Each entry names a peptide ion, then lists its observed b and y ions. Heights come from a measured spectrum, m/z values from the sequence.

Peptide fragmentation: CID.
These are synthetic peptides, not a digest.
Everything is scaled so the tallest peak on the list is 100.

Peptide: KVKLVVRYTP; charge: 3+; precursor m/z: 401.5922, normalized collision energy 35
[116.0706, 10] "y1" | [178.6364, 1] "b3(2+)" | [217.1183, 3] "y2" |
[228.1707, 2] "b2" | [235.1785, 1] "b4(2+)" | [268.6450, 1] "y4(2+)" |
[284.7127, 6] "b5(2+)" | [318.1792, 1] "y5(2+)" | [334.2469, 2] "b6(2+)" |
[356.2656, 3] "b3" | [367.7134, 1] "y6(2+)" | [380.1816, 2] "y3" |
[412.2975, 3] "b7(2+)" | [424.2554, 1] "y7(2+)" | [469.3497, 1] "b4" |
[488.3029, 3] "y8(2+)" | [493.8291, 5] "b8(2+)" | [536.2827, 70] "y4" |
[537.8372, 9] "y9(2+)" | [544.3530, 100] "b9(2+)" | [568.4181, 1] "b5" |
[635.3511, 12] "y5" | [667.4865, 1] "b6" | [734.4196, 1] "y6" |
[823.5876, 1] "b7" | [847.5036, 1] "y7" | [975.5986, 1] "y8" |
[986.6509, 1] "b8"

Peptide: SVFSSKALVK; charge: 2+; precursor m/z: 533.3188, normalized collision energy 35
[187.1077, 8] "b2" | [246.1812, 4] "y2" | [323.2183, 2] "y6(2+)" |
[334.1761, 3] "b3" | [354.1898, 1] "b7(2+)" | [359.2653, 2] "y3" |
[366.7343, 2] "y7(2+)" | [410.7318, 1] "b8(2+)" | [421.2082, 2] "b4" |
[430.3024, 7] "y4" | [440.2686, 100] "y8(2+)" | [460.2660, 1] "b9(2+)" |
[489.8028, 7] "y9(2+)" | [508.2402, 2] "b5" | [558.3973, 4] "y5" |
[636.3351, 4] "b6" | [645.4294, 10] "y6" | [707.3723, 2] "b7" |
[732.4614, 28] "y7" | [820.4564, 8] "b8" | [879.5298, 48] "y8" |
[919.5247, 18] "b9" | [978.5983, 1] "y9"

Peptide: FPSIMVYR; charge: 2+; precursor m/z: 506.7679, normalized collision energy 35
[175.1190, 2] "y1" | [245.1284, 22] "b2" | [284.6492, 10] "y4(2+)" |
[332.1605, 6] "b3" | [338.1823, 8] "y2" | [341.1913, 1] "y5(2+)" |
[384.7073, 2] "y6(2+)" | [433.2336, 100] "y7(2+)" | [437.2507, 13] "y3" |
[445.2445, 6] "b4" | [568.2912, 47] "y4" | [576.2850, 3] "b5" |
[675.3535, 2] "b6" | [681.3752, 14] "y5" | [768.4073, 69] "y6" |
[838.4167, 1] "b7" | [865.4600, 11] "y7"

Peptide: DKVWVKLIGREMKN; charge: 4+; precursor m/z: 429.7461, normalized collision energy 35
[131.0815, 1] "y2(2+)" | [133.0608, 2] "y1" | [226.4515, 11] "y5(3+)" |
[244.1292, 4] "b2" | [245.4586, 1] "y6(3+)" | [252.8183, 1] "b6(3+)" |
[261.1230, 1] "y4(2+)" | [261.1557, 1] "y2" | [265.1421, 1] "b4(2+)" |
[283.1533, 2] "y7(3+)" | [290.5130, 1] "b7(3+)" | [320.8480, 6] "y8(3+)" |
[328.2076, 1] "b8(3+)" | [339.1736, 1] "y5(2+)" | [343.1976, 4] "b3" |
[347.2148, 1] "b9(3+)" | [363.5464, 8] "y9(3+)" | [367.6843, 11] "y6(2+)" |
[378.7238, 3] "b6(2+)" | [392.1962, 3] "y3" | [396.5692, 100] "y10(3+)" |
[399.2485, 6] "b10(3+)" | [424.2263, 10] "y7(2+)" | [435.2658, 1] "b7(2+)" |
[442.2627, 4] "b11(3+)" | [458.5956, 20] "y11(3+)" | [480.7684, 26] "y8(2+)" |
[485.9429, 13] "b12(3+)" | [491.6184, 73] "y12(3+)" | [491.8078, 73] "b8(2+)" |
[520.3186, 2] "b9(2+)" | [521.2388, 3] "y4" | [528.6412, 20] "b13(3+)" |
[534.3167, 7] "y13(3+)" | [544.8159, 19] "y9(2+)" | [594.3501, 14] "y10(2+)" |
[598.3691, 1] "b10(2+)" | [628.3453, 7] "b5" | [662.8904, 1] "b11(2+)" |
[687.3897, 3] "y11(2+)" | [728.4106, 1] "b12(2+)" | [734.3614, 3] "y6" |
[736.9240, 2] "y12(2+)" | [756.4403, 2] "b6" | [847.4454, 1] "y7" |
[869.5244, 1] "b7" | [960.5295, 1] "y8"

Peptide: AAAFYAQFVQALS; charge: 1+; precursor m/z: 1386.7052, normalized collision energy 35
[418.2296, 1] "y4" | [517.2980, 1] "y5" | [524.2504, 1] "b5" |
[595.2875, 1] "b6" | [664.3665, 1] "y6" | [723.3461, 3] "b7" |
[792.4250, 1] "y7" | [863.4622, 1] "y8" | [870.4145, 8] "b8" |
[969.4828, 23] "b9" | [1026.5255, 5] "y9" | [1097.5415, 16] "b10" |
[1168.5786, 58] "b11" | [1173.5939, 1] "y10" | [1244.6310, 1] "y11" |
[1281.6626, 100] "b12" | [1315.6681, 1] "y12"

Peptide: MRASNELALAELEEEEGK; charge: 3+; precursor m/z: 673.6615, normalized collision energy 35
[204.1343, 9] "y2" | [223.6126, 1] "b4(2+)" | [231.6134, 1] "y4(2+)" |
[288.1489, 1] "b2" | [296.1347, 1] "y5(2+)" | [333.1768, 13] "y3" |
[345.1554, 1] "b6(2+)" | [359.1860, 3] "b3" | [360.6559, 2] "y6(2+)" |
[401.6974, 2] "b7(2+)" | [417.1980, 3] "y7(2+)" | [437.2160, 13] "b8(2+)" |
[446.2180, 1] "b4" | [462.2195, 28] "y4" | [481.7193, 4] "y8(2+)" |
[493.7580, 32] "b9(2+)" | [517.2379, 8] "y9(2+)" | [529.2766, 36] "b10(2+)" |
[560.2609, 5] "b5" | [573.7798, 14] "y10(2+)" | [591.2620, 38] "y5" |
[593.7979, 44] "b11(2+)" | [609.2985, 5] "y11(2+)" | [650.3399, 49] "b12(2+)" |
[665.8405, 9] "y12(2+)" | [689.3035, 3] "b6" | [714.8612, 25] "b13(2+)" |
[720.3046, 60] "y6" | [730.3618, 1] "y13(2+)" | [779.3825, 52] "b14(2+)" |
[787.3832, 5] "y14(2+)" | [802.3876, 5] "b7" | [833.3887, 33] "y7" |
[843.9038, 52] "b15(2+)" | [866.4178, 1] "y16(2+)" | [873.4247, 35] "b8" |
[908.4251, 100] "b16(2+)" | [936.9359, 22] "b17(2+)" | [944.4683, 13] "y17(2+)" |
[962.4313, 37] "y8" | [986.5088, 12] "b9" | [1033.4684, 21] "y9" |
[1057.5459, 5] "b10" | [1146.5525, 5] "y10" | [1186.5885, 3] "b11" |
[1217.5896, 3] "y11" | [1299.6726, 1] "b12" | [1330.6737, 1] "y12" |
[1459.7162, 1] "y13"

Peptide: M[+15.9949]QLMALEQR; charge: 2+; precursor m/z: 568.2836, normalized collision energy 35
[175.1190, 2] "y1" | [276.1013, 33] "b2" | [303.1775, 20] "y2" |
[374.1945, 1] "y6(2+)" | [389.1853, 58] "b3" | [430.7366, 1] "y7(2+)" |
[432.2201, 34] "y3" | [494.7658, 1] "y8(2+)" | [520.2258, 23] "b4" |
[545.3042, 35] "y4" | [591.2629, 11] "b5" | [616.3413, 64] "y5" |
[704.3470, 13] "b6" | [747.3818, 100] "y6" | [833.3896, 10] "b7" |
[860.4658, 71] "y7" | [961.4482, 3] "b8" | [988.5244, 4] "y8"

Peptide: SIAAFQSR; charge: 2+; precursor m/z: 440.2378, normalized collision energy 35
[175.1190, 11] "y1" | [201.1234, 43] "b2" | [262.1510, 11] "y2" |
[269.1426, 3] "y4(2+)" | [272.1605, 17] "b3" | [340.1797, 11] "y6(2+)" |
[343.1976, 23] "b4" | [390.2096, 13] "y3" | [490.2660, 7] "b5" |
[537.2780, 36] "y4" | [608.3151, 20] "y5" | [618.3246, 6] "b6" |
[679.3522, 100] "y6" | [705.3566, 6] "b7" | [792.4363, 1] "y7"

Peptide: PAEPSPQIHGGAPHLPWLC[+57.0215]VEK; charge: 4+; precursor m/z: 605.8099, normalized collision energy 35
[188.1155, 1] "y3(2+)" | [276.1554, 1] "y2" | [298.1397, 14] "b3" |
[375.2238, 1] "y3" | [394.5427, 1] "y9(3+)" | [395.1925, 1] "b4" |
[417.7126, 1] "y6(2+)" | [450.5727, 18] "y11(3+)" | [459.5617, 93] "b14(3+)" |
[466.2390, 47] "y7(2+)" | [469.5798, 1] "y12(3+)" | [479.2431, 4] "b9(2+)" |
[482.2245, 1] "b5" | [488.5870, 7] "y13(3+)" | [497.2564, 63] "b15(3+)" |
[507.7538, 1] "b10(2+)" | [522.7809, 18] "y8(2+)" | [529.6073, 2] "b16(3+)" |
[534.2733, 3] "y14(3+)" | [535.2545, 2] "y4" | [536.2645, 1] "b11(2+)" |
[571.7831, 7] "b12(2+)" | [571.9680, 7] "y15(3+)" | [579.2773, 1] "b6" |
[591.3104, 1] "y9(2+)" | [591.6337, 4] "b17(3+)" | [614.6542, 1] "y16(3+)" |
[620.3094, 12] "b13(2+)" | [629.3284, 1] "b18(3+)" | [648.3385, 6] "y5" |
[676.0157, 5] "y18(3+)" | [682.6720, 1] "b19(3+)" | [688.8389, 48] "b14(2+)" |
[707.3359, 2] "b7" | [708.3667, 100] "y19(3+)" | [715.6948, 2] "b20(3+)" |
[732.3768, 7] "y13(2+)" | [745.3810, 38] "b15(2+)" | [751.3809, 14] "y20(3+)" |
[758.7090, 3] "b21(3+)" | [775.0599, 13] "y21(3+)" | [800.9063, 7] "y14(2+)" |
[820.4199, 2] "b8" | [834.4178, 4] "y6" | [857.4483, 2] "y15(2+)" |
[886.9470, 1] "b17(2+)" | [921.4776, 1] "y16(2+)" | [931.4706, 64] "y7" |
[957.4789, 1] "b9" | [970.0040, 5] "y17(2+)" | [1013.5200, 1] "y18(2+)" |
[1014.5003, 1] "b10" | [1023.5043, 1] "b19(2+)" | [1044.5547, 3] "y8" |
[1071.5217, 1] "b11" | [1073.0386, 1] "b20(2+)" | [1142.5588, 1] "b12" |
[1181.6135, 1] "y9" | [1239.6117, 1] "b13" | [1376.6705, 1] "b14" |
[1406.7250, 1] "y12" | [1463.7463, 1] "y13"

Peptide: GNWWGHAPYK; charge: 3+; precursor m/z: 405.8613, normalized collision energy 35
[147.1128, 1] "y1" | [172.0717, 22] "b2" | [204.1181, 1] "y3(2+)" |
[239.6366, 2] "y4(2+)" | [308.1661, 4] "y5(2+)" | [310.1761, 1] "y2" |
[336.6768, 100] "y6(2+)" | [358.1510, 8] "b3" | [369.6590, 12] "b6(2+)" |
[407.2289, 3] "y3" | [429.7165, 52] "y7(2+)" | [478.2660, 7] "y4" |
[535.2356, 5] "b9(2+)" | [544.2303, 5] "b4" | [579.7776, 1] "y9(2+)" |
[601.2518, 1] "b5" | [615.3250, 1] "y5" | [672.3464, 3] "y6" |
[738.3107, 1] "b6" | [809.3478, 1] "b7" | [858.4257, 1] "y7"

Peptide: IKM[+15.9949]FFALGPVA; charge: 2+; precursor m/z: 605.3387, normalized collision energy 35
[189.1234, 1] "y2" | [242.1863, 4] "b2" | [286.1761, 12] "y3" |
[342.1829, 1] "b5(2+)" | [343.1976, 44] "y4" | [389.2217, 3] "b3" |
[434.2435, 1] "b7(2+)" | [456.2816, 22] "y5" | [462.7542, 1] "b8(2+)" |
[511.2806, 7] "b9(2+)" | [527.3188, 38] "y6" | [536.2901, 11] "b4" |
[548.7966, 2] "y10(2+)" | [560.8148, 59] "b10(2+)" | [674.3872, 13] "y7" |
[683.3585, 41] "b5" | [754.3956, 35] "b6" | [821.4556, 5] "y8" |
[867.4797, 100] "b7" | [924.5012, 23] "b8" | [968.4910, 13] "y9" |
[1021.5540, 1] "b9" | [1096.5859, 1] "y10" | [1120.6223, 1] "b10"

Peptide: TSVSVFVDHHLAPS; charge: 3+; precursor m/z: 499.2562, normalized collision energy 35
[189.0870, 11] "b2" | [203.1026, 43] "y2" | [274.1397, 4] "y3" |
[288.1554, 1] "b3" | [331.1745, 1] "y6(2+)" | [375.1874, 1] "b4" |
[387.2238, 1] "y4" | [388.6879, 1] "y7(2+)" | [438.2221, 2] "y8(2+)" |
[474.2558, 1] "b5" | [486.7429, 1] "b9(2+)" | [511.7563, 2] "y9(2+)" |
[524.2827, 1] "y5" | [555.2723, 3] "b10(2+)" | [561.2905, 6] "y10(2+)" |
[604.8066, 33] "y11(2+)" | [611.8144, 13] "b11(2+)" | [621.3243, 1] "b6" |
[647.3329, 91] "b12(2+)" | [654.3408, 100] "y12(2+)" | [661.3416, 1] "y6" |
[695.8593, 2] "b13(2+)" | [697.8568, 17] "y13(2+)" | [720.3926, 1] "b7" |
[776.3686, 1] "y7" | [835.4196, 1] "b8" | [875.4370, 1] "y8" |
[972.4785, 1] "b9" | [1022.5054, 1] "y9" | [1109.5375, 1] "b10" |
[1121.5739, 1] "y10" | [1208.6058, 1] "y11" | [1222.6215, 1] "b11"

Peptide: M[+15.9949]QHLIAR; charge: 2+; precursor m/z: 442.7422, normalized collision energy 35
[175.1190, 17] "y1" | [246.1561, 23] "y2" | [263.6258, 1] "b4(2+)" |
[276.1013, 22] "b2" | [305.1952, 53] "y5(2+)" | [320.1678, 2] "b5(2+)" |
[359.2401, 39] "y3" | [369.2245, 21] "y6(2+)" | [413.1602, 27] "b3" |
[472.3242, 46] "y4" | [526.2442, 20] "b4" | [609.3831, 100] "y5" |
[639.3283, 17] "b5" | [710.3654, 13] "b6" | [737.4417, 18] "y6"